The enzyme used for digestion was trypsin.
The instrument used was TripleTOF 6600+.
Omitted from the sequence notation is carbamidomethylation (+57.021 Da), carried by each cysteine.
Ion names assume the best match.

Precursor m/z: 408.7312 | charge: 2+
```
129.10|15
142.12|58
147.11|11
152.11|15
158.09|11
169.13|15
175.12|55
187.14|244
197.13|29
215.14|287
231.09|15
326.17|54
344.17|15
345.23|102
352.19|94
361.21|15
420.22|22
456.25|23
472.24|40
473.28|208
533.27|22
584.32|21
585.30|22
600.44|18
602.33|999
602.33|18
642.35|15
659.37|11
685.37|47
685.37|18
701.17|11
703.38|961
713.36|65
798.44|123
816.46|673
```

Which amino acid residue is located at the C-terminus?
Arginine, symbol R.

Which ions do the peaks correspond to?
y1 (175.12), a2 (187.14), b2-H2O (197.13), b2 (215.14), b3-H2O (326.17), y3 (345.23), y6^2 (352.19), y4-NH3 (456.25), b4 (472.24), y4 (473.28), y5-H2O (584.32), y5-NH3 (585.30), y5 (602.33), b6 (642.35), y6-H2O (685.37), y6 (703.38), prec (816.46)

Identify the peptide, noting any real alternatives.
ITEQGIR
Conf.: 0.98

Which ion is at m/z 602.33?
Peak at m/z 602.33, assigned y5: the last 5 residues (EQGIR), charge 1+.

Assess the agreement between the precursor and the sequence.
A theoretical m/z of 408.7323 puts the error at -2.8 ppm.

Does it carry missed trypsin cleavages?
Count: 0.

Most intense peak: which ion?
Peak m/z 602.33 -> y5: the last 5 residues (EQGIR), charge 1+.